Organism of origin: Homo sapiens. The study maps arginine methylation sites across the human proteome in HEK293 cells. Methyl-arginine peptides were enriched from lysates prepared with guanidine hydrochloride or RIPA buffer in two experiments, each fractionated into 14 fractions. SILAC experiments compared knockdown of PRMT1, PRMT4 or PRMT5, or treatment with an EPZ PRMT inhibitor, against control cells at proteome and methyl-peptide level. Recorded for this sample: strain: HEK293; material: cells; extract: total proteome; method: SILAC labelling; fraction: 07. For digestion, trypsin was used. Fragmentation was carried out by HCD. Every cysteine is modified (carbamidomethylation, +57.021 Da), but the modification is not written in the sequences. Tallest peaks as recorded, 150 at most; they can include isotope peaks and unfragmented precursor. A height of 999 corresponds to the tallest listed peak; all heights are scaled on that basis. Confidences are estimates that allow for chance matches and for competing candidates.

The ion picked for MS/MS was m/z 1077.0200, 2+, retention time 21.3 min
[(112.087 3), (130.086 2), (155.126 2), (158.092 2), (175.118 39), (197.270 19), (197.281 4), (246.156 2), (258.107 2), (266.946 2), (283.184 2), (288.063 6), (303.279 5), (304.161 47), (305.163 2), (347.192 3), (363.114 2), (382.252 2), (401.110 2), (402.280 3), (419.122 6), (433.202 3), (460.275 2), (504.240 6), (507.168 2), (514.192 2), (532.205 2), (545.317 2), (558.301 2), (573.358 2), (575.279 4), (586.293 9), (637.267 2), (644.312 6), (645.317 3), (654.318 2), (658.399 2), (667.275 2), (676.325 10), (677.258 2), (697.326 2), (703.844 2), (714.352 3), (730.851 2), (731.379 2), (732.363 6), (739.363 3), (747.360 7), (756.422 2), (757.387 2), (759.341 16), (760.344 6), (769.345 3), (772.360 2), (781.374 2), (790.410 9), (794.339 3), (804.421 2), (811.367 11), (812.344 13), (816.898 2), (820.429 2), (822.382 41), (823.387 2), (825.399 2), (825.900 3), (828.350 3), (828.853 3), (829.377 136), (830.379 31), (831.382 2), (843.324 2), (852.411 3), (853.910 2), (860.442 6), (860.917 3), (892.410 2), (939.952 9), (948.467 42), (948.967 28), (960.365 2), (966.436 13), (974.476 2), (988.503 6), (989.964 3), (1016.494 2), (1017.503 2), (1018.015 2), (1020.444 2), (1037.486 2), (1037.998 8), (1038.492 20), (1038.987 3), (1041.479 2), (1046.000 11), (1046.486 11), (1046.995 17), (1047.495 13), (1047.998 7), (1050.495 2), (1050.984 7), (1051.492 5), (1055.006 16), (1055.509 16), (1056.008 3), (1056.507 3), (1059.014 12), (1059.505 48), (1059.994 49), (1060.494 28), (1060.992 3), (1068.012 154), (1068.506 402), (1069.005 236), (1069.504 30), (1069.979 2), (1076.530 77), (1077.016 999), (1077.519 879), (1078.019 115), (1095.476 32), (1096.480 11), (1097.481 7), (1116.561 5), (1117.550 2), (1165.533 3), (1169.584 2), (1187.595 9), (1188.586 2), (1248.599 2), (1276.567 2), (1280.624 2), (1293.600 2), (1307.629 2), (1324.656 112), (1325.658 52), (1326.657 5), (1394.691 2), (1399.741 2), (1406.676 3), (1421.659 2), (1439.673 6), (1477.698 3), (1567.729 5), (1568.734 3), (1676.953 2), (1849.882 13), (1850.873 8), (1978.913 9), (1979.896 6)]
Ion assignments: 175.118: y(1), 304.161: y(2), 433.202: y(3), 504.240: y(4), 575.279: y(5), 676.325: y(6), 747.360: y(7), 860.442: y(8), 988.503: y(9), 1116.561: y(10), 1187.595: y(11), 1324.656: y(12), 1439.673: y(13), 1567.729: y(14), 948.467: y(17)^2, 258.107: b(2), 586.293: b(5), 714.352: b(6), 829.377: b(7), 966.436: b(8), 1165.533: b(10), 1293.600: b(11), 1406.676: b(12), 703.844: b(12)^2, 1477.698: b(13), 739.363: b(13)^2, 825.399: b(15)^2, 860.917: b(16)^2, 1849.882: b(17), 1978.913: b(18), 989.964: b(18)^2, 158.092: y(1)-NH3, 1169.584: y(11)-H2O, 1307.629: y(12)-NH3, 654.318: y(12)-NH3^2, 853.910: y(15)-NH3^2, 939.952: y(17)-NH3^2, 697.326: b(6)-NH3, 811.367: b(7)-H2O, 812.344: b(7)-NH3, 1020.444: b(9)-NH3, 1276.567: b(11)-NH3, 730.851: b(13)-NH3^2, 781.374: b(14)-NH3^2, 852.411: b(16)-NH3^2, 558.301: a(5), 1068.012: p-H2O^2, 1068.506: p-NH3^2, 1077.016: p^2, 112.087: immonium R-NH3, 305.163: y(2) iso1, 825.900: b(15)^2 iso1, 830.379: b(7) iso1, 831.382: b(7) iso2, 948.967: y(17)^2 iso1, 1069.005: p-NH3^2 iso1, 1069.504: p-NH3^2 iso2, 1077.519: p^2 iso1, 1078.019: p^2 iso2, 1325.658: y(12) iso1, 1326.657: y(12) iso2, 1568.734: y(14) iso1, 1850.873: b(17) iso1
Proposed peptides:
1) QEATRQDHAQQLATAAEER (confident, 99%)
Modifications: none
Molecular formula: C86H141N31O34
Monoisotopic mass: 2152.0257 Da
Explained intensity: 84%
Order taken from the database: Q1-E2, A3-R5